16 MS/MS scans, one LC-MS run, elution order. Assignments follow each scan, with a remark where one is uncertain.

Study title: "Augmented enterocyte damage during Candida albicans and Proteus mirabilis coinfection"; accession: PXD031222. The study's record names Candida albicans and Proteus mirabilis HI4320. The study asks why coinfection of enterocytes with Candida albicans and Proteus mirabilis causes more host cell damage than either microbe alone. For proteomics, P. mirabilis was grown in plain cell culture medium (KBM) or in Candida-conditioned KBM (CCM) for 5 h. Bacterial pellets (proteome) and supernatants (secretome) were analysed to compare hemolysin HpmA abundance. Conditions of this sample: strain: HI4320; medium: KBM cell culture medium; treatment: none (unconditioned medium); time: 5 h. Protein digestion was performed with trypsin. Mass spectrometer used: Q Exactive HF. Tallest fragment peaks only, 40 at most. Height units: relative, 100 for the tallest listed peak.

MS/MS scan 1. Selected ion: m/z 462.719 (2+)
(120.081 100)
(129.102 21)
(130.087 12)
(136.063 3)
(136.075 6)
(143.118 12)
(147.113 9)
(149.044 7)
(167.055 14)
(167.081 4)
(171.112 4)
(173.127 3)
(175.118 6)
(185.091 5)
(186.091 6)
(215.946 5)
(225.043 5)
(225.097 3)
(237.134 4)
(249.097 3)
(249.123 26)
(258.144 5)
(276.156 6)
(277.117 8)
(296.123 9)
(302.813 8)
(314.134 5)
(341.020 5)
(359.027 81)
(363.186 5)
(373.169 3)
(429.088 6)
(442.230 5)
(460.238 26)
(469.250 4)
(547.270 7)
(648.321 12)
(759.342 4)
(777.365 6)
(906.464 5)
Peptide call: FETSPSEK (prob. 99%)
Molecular formula: C40H61N9O16
Identified fragments: {"F immonium": 120.081, "y1-H2O": 129.102, "y1-NH3": 130.087, "y1": 147.113, "internal SP-H2O": 167.081, "internal SP": 185.091, "a2": 249.123, "y2-H2O": 258.144, "y2": 276.156, "b2": 277.117, "internal PSE-H2O": 296.123, "internal PSE": 314.134, "y3": 363.186, "internal TSPS": 373.169, "y4-H2O": 442.230, "y4": 460.238, "y5": 547.270, "y6": 648.321, "y7-H2O": 759.342, "y7": 777.365}

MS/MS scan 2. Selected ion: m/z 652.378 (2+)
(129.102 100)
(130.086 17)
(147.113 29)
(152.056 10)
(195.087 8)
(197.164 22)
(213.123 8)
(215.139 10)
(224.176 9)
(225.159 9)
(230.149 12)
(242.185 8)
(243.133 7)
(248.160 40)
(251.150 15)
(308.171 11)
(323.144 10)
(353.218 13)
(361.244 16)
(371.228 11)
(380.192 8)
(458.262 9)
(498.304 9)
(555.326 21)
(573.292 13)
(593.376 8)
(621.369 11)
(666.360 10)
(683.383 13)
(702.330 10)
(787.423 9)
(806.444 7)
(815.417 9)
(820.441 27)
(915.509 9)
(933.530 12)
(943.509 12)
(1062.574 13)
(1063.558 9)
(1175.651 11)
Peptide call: KLELHQGHLTK (prob. 99%)
Molecular formula: C58H98N18O16
Identified fragments: {"y1-H2O": 129.102, "y1-NH3": 130.086, "y1": 147.113, "internal GH": 195.087, "internal LT": 215.139, "b2-H2O": 224.176, "b2-NH3": 225.159, "y2-H2O": 230.149, "b2": 242.185, "internal LE": 243.133, "y2": 248.160, "internal LH": 251.150, "internal GHL": 308.171, "internal HQG": 323.144, "b3-H2O": 353.218, "y3": 361.244, "b3": 371.228, "internal ELH": 380.192, "y8-H2O++": 458.262, "y4": 498.304, "y5": 555.326, "a5": 593.376, "b5": 621.369, "y6-NH3": 666.360, "y6": 683.383, "b7": 806.444, "y7": 820.441, "y8-H2O": 915.509, "y8": 933.530, "b8": 943.509, "y9": 1062.574, "y10": 1175.651}

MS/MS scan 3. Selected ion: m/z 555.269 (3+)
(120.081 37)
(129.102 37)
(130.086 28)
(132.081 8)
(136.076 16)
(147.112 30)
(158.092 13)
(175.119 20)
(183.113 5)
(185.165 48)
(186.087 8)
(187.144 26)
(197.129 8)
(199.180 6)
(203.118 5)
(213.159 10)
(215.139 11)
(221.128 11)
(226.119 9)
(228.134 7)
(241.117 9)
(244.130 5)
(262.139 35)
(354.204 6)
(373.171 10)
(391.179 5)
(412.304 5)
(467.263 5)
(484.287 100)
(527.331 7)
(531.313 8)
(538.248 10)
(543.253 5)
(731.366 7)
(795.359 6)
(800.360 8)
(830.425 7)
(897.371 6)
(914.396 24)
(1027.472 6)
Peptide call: VLNAADREAADFEDK (prob. 90%)
Molecular formula: C70H110N20O27
Identified fragments: {"F immonium": 120.081, "y1-H2O": 129.102, "y1-NH3": 130.086, "y1": 147.112, "a2": 185.165, "b2": 213.159, "y2-H2O": 244.130, "y2": 262.139, "y3-H2O": 373.171, "y3": 391.179, "y4": 538.248, "y7": 795.359}

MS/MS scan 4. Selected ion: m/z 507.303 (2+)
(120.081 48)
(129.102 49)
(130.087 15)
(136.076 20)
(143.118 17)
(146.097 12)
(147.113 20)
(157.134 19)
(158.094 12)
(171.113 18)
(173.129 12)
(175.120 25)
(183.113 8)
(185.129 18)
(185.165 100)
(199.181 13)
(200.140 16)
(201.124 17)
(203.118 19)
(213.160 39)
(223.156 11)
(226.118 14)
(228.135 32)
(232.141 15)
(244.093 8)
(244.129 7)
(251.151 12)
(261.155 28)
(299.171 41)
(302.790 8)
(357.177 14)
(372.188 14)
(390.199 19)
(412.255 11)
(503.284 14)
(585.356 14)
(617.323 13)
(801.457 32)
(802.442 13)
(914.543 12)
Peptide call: IVALNLENK (prob. 99%)
Molecular formula: C45H80N12O14
Identified fragments: {"y1-H2O": 129.102, "y1-NH3": 130.087, "y1": 147.113, "a2": 185.165, "b2": 213.160, "y2-NH3": 244.129, "y2": 261.155, "internal ALN": 299.171, "internal NLE": 357.177, "y3-H2O": 372.188, "y3": 390.199, "internal ALNL": 412.255, "y4": 503.284, "y5": 617.323}

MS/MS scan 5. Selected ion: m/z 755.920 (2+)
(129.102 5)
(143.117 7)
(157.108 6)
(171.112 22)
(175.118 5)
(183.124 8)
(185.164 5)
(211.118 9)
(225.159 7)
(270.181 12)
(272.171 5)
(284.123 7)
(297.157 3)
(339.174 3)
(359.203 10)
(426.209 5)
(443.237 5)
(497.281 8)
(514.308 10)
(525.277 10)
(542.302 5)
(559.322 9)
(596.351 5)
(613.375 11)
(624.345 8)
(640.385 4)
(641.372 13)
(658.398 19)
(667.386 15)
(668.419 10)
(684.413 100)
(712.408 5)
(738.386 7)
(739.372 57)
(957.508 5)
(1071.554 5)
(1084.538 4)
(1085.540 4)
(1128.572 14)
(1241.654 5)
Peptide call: VAVIGNGNNLTVSPR (prob. 99%)
Molecular formula: C64H111N21O21
Identified fragments: {"a2": 143.117, "y1-H2O": 157.108, "b2": 171.112, "y1": 175.118, "b3": 270.181, "y2": 272.171, "y3": 359.203, "y5": 559.322, "y9": 957.508, "y10": 1071.554, "y11": 1128.572, "y12": 1241.654}

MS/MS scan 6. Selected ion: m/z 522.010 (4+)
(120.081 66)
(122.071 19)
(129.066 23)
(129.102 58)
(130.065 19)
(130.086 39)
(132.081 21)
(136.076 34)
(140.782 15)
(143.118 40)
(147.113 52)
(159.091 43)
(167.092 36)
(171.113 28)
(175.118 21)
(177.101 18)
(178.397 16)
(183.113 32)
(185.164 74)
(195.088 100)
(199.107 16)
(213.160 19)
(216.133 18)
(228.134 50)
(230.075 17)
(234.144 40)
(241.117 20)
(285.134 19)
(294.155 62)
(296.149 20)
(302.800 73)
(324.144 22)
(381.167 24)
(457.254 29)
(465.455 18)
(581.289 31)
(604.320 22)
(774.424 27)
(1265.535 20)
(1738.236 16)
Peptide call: GAVIVGHWPTEGYHFEASK (prob. 90%)
Molecular formula: C97H137N25O27
Identified fragments: {"F immonium": 120.081, "b2": 129.066, "y1-H2O": 129.102, "y1-NH3": 130.086, "Y immonium": 136.076, "y1": 147.113, "W immonium": 159.091, "y2-H2O": 216.133, "b3": 228.134, "y2": 234.144, "internal VGH": 294.155, "internal GHW": 381.167, "y5": 581.289}

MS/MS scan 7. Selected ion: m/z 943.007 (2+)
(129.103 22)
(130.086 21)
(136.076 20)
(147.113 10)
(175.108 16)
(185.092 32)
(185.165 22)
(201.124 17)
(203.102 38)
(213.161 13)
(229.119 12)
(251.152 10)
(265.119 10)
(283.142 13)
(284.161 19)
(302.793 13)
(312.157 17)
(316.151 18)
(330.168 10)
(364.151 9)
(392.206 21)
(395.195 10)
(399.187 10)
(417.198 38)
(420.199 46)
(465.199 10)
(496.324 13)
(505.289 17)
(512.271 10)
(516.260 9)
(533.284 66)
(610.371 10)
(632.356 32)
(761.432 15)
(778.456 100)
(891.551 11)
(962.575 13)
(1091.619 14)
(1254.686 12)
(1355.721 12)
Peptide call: TTVDLTYEAIPANHIVK (prob. 99%)
Molecular formula: C85H137N21O27
Identified fragments: {"y1-H2O": 129.103, "y1-NH3": 130.086, "Y immonium": 136.076, "y1": 147.113, "a2": 175.108, "b2-H2O": 185.092, "internal IV-CO": 185.165, "internal TV": 201.124, "b2": 203.102, "internal IV": 213.161, "internal DL": 229.119, "internal HI": 251.152, "internal TY": 265.119, "internal PAN": 283.142, "b3-H2O": 284.161, "internal DLT-H2O": 312.157, "internal TVD": 316.151, "internal DLT": 330.168, "internal YEA": 364.151, "b4-H2O": 399.187, "b4": 417.198, "internal PANH": 420.199, "internal TYEA": 465.199, "y4": 496.324, "b5-H2O": 512.271, "internal PANHI": 533.284, "y5": 610.371, "y7-NH3": 761.432, "y7": 778.456, "y9": 962.575, "y10": 1091.619, "y11": 1254.686, "y12": 1355.721}

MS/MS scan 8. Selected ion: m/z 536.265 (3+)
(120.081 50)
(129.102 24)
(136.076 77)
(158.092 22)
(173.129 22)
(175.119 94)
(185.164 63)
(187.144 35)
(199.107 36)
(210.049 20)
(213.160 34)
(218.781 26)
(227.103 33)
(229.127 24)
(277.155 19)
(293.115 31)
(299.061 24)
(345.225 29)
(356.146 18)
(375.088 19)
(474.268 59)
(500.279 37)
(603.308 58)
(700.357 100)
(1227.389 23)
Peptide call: VLYEMDGVPEEVAR (prob. 90%)
Molecular formula: C70H111N17O24S
Identified fragments: {"Y immonium": 136.076, "y1-NH3": 158.092, "y1": 175.119, "a2": 185.164, "internal PE-CO": 199.107, "b2": 213.160, "internal PE": 227.103, "y2-NH3": 229.127, "internal LY": 277.155, "internal YE": 293.115, "y3": 345.225, "internal PEE": 356.146, "y4": 474.268, "y5": 603.308, "y6": 700.357}

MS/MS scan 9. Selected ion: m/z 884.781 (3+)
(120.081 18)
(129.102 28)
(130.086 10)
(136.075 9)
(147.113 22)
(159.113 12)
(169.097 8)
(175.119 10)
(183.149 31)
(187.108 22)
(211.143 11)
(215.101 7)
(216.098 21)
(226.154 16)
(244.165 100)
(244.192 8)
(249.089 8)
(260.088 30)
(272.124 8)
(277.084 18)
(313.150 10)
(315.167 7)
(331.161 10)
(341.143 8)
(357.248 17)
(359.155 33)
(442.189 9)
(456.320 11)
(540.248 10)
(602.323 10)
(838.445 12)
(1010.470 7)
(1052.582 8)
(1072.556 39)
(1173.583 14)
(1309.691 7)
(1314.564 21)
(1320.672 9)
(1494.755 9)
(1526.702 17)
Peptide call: VSGDVTNPIPGGGRDPVYNEGDVLPK (prob. 60%) / something unlisted (prob. 40%)
Identified fragments: {"y1-H2O": 129.102, "y1-NH3": 130.086, "Y immonium": 136.075, "y1": 147.113, "a2": 159.113, "b2-H2O": 169.097, "b2": 187.108, "y2-H2O": 226.154, "y2": 244.165, "internal SGD": 260.088, "internal GDV": 272.124, "internal TNP": 313.150, "internal VTN": 315.167, "a4": 331.161, "b4-H2O": 341.143, "y3": 357.248, "b4": 359.155, "y4": 456.320, "internal PGGGRD": 540.248}

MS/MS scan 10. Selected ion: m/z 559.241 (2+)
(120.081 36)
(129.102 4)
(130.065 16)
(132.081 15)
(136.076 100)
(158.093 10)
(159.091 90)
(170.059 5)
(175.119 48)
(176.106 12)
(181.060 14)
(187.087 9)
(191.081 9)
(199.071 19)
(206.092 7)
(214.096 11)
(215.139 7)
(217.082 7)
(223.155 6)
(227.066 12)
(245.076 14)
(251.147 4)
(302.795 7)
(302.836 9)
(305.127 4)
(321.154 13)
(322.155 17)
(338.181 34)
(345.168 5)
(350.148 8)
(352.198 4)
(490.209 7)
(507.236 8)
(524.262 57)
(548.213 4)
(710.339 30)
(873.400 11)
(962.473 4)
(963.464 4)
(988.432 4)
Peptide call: EDYWWYR (prob. 99%)
Molecular formula: C55H64N12O14
Identified fragments: {"Y immonium": 136.076, "y1-NH3": 158.093, "W immonium": 159.091, "y1": 175.119, "a2": 217.082, "b2-H2O": 227.066, "b2": 245.076, "y2-NH3": 321.154, "internal YW-CO": 322.155, "y2": 338.181, "internal YW": 350.148, "y3-NH3": 507.236, "y3": 524.262, "y4": 710.339, "y5": 873.400, "y6": 988.432}

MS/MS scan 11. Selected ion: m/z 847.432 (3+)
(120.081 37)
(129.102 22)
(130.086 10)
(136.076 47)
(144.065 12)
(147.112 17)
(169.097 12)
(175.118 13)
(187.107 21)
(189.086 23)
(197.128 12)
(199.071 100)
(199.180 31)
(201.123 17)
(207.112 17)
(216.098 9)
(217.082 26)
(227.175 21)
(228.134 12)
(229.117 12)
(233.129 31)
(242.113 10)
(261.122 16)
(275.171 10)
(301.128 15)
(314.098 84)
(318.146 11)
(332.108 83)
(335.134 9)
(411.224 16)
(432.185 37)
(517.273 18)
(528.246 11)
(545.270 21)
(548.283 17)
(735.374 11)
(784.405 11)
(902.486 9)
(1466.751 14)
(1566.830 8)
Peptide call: DTDVPYGNIVALNEHAAVLHYTK (prob. 90%)
Molecular formula: C114H174N30O36
Identified fragments: {"y1-H2O": 129.102, "y1-NH3": 130.086, "Y immonium": 136.076, "y1": 147.112, "a2": 189.086, "internal VP": 197.128, "b2-H2O": 199.071, "b2": 217.082, "internal NI": 228.134, "internal PY-CO": 233.129, "internal PY": 261.122, "internal HY": 301.128, "b3-H2O": 314.098, "internal PYG": 318.146, "b3": 332.108, "internal YGN": 335.134, "y3": 411.224, "internal PYGN": 432.185, "internal PYGNI": 545.270, "y4": 548.283}

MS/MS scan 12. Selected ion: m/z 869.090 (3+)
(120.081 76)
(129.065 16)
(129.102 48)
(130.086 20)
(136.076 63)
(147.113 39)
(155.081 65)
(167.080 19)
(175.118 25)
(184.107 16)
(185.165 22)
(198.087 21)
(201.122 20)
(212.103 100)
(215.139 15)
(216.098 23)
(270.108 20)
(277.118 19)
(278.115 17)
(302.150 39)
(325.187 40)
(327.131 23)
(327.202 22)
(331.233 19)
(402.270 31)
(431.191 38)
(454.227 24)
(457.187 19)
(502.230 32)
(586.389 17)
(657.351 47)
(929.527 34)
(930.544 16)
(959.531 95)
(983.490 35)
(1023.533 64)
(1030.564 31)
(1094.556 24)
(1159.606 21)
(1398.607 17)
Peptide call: GMNTAVGDEGGYAPNLESNAAALAAIK (prob. 60%) / something unlisted (prob. 40%)
Identified fragments: {"y1-H2O": 129.102, "y1-NH3": 130.086, "Y immonium": 136.076, "y1": 147.113, "y3": 331.233, "y4": 402.270, "b5-H2O": 457.187, "y6": 586.389, "y10": 929.527}

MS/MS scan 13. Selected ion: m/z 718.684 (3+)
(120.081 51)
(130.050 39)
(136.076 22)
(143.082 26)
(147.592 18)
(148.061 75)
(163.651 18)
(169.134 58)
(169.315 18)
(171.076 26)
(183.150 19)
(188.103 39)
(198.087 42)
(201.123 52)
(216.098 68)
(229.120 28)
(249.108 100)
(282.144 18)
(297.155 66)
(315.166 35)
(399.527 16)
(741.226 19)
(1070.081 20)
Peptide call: NTVVEYFKDHDFTLPVTE (prob. 60%) / something unlisted (prob. 40%)
Identified fragments: {"F immonium": 120.081, "y1-H2O": 130.050, "Y immonium": 136.076, "y1": 148.061, "a2": 188.103, "b2-H2O": 198.087, "internal TV": 201.123, "b2": 216.098, "internal VE": 229.120, "y2": 249.108, "b3-H2O": 297.155, "b3": 315.166}

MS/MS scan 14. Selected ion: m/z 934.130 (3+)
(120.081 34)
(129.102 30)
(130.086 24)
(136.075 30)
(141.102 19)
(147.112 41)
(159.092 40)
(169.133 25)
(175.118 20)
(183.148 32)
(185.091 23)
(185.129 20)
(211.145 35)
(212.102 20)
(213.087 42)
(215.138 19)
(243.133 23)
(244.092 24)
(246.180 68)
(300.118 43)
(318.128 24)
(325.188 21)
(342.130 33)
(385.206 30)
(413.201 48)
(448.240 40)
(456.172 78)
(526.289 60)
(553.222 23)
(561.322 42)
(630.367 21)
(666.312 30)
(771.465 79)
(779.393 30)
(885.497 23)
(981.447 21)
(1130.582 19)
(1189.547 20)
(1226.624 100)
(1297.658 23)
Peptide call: ESTLIDQWSGAMAIAPDENPIISDVK (prob. 90%)
Molecular formula: C122H194N30O43S
Identified fragments: {"y1-H2O": 129.102, "y1-NH3": 130.086, "y1": 147.112, "W immonium": 159.092, "internal PI-CO": 183.148, "internal PD-CO": 185.091, "internal AI": 185.129, "internal PI": 211.145, "internal NP": 212.102, "internal PD": 213.087, "internal TL": 215.138, "internal DQ": 244.092, "y2": 246.180, "b3-H2O": 300.118, "b3": 318.128, "internal NPI": 325.188, "internal PDE": 342.130, "b4-H2O": 413.201, "y4": 448.240, "internal PDEN": 456.172, "b5-H2O": 526.289, "internal PDENP": 553.222, "y5": 561.322, "internal PDENPI": 666.312, "y7": 771.465, "y8": 885.497, "y11": 1226.624, "y12": 1297.658}

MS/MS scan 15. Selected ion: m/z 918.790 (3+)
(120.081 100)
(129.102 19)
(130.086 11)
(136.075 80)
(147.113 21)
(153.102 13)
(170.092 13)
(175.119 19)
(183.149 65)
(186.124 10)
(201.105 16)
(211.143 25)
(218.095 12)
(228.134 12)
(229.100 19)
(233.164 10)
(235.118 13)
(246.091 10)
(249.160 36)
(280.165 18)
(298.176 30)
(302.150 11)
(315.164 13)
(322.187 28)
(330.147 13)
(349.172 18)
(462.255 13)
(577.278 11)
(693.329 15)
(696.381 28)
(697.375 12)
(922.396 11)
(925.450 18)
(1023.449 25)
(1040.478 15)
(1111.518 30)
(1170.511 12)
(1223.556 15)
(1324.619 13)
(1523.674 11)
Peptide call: LYPLSMLNSLVYHSTLTEDDLSDK (prob. 90%)
Molecular formula: C122H192N28O42S
Identified fragments: {"y1-H2O": 129.102, "y1-NH3": 130.086, "Y immonium": 136.075, "y1": 147.113, "a2": 249.160, "internal PLS-H2O": 280.165, "internal PLS": 298.176, "internal LNS": 315.164, "y3": 349.172, "y4": 462.255, "y5": 577.278, "y8": 922.396, "y11": 1223.556, "y13": 1523.674}
Looks chimeric with: TNDPHSATAQFFINVADNDFLNFR [z=3] - y1 175.119, y2 322.187, y5 696.381, y7 925.450, b10 1023.449, y8 1040.478, y9 1111.518, b11 1170.511, y11 1324.619

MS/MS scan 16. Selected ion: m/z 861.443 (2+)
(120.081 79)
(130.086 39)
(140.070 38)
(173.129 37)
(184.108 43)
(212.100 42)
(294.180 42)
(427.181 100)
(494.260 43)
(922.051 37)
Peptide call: QTVDMLIQDALEAFK (prob. 60%) / something unlisted (prob. 40%)
Identified fragments: {"F immonium": 120.081, "y1-NH3": 130.086, "b2-H2O": 212.100, "y2": 294.180, "b4-NH3": 427.181, "y4": 494.260}